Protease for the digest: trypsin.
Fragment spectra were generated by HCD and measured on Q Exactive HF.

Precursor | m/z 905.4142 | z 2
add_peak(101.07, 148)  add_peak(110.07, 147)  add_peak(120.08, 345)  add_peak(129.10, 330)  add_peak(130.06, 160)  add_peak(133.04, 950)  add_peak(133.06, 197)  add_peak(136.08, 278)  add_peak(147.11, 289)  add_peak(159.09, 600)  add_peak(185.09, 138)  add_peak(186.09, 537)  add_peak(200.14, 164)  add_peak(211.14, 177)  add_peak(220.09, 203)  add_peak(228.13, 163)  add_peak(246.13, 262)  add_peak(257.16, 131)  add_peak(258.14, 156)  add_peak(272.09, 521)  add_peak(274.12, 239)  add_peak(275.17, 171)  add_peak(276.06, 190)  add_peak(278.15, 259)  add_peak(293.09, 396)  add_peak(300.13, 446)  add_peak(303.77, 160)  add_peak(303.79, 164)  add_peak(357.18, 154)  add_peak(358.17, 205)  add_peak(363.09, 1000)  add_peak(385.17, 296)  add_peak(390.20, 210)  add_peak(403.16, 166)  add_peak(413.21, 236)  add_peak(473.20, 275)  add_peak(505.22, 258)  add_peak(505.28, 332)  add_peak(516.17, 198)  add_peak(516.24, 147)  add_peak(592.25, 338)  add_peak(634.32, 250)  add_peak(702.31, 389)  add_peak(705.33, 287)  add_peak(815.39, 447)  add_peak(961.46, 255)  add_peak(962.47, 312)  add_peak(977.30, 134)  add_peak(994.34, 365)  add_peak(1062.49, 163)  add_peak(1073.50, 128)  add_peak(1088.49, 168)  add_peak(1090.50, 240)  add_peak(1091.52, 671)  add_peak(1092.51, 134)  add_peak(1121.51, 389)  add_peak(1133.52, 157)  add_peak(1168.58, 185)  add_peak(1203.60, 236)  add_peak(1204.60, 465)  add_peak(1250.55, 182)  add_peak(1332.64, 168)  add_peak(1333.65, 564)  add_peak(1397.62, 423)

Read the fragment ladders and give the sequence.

With m/z 905.4142 and charge 2+, the precursor has a neutral mass of 1808.814 Da.

y ladder as read from the C-terminus, with water plus a proton (19.018) as the base:
y1 147.11: +128.09 = K
y2 275.17: +128.06 = Q
y3 390.20: +115.03 = D
y4 505.22: +115.02 = maybe D
y5 592.25: +87.03 = S
y6 705.33: +113.08 = L/I
y 1121.51: +416.18 = an unresolved gap
y 1250.55: +129.04 = E
y 1397.62: +147.07 = F
Delta (MH+ - last y): 412.20 = an unresolved gap

Series: b; read from: N-terminus; start: a proton (1.007):
b2 186.09: +185.08 = possibly A + N, or G + Q (order not shown)
b3 300.13: +114.04 = N
b4 413.21: +113.08 = L/I

Combined: (185.08 Da)NLFE(416.18 Da)LS(115.02 Da)DQK. These steps give only the mass of each gap. I and L are not distinguished.

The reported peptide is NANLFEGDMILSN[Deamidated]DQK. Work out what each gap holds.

NA weighs 185.080, for the gap of 185.08.
GDMI weighs 416.173, for the gap of 416.18.
N[Deamidated] weighs 115.027, for the gap of 115.02.
The peptide's calculated mass is 1808.825 Da.

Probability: 99%
Fragment assignments:
186.09 b2
300.13 b3
1397.62 y12
1121.51 y10
120.08 Imm-F
592.25 y5
129.10 y1-18
147.11 y1
705.33 y6
505.22 y4
413.21 b4
390.20 y3
1250.55 y11
275.17 y2
258.14 y2-17
101.07 Imm-Q
257.16 y2-18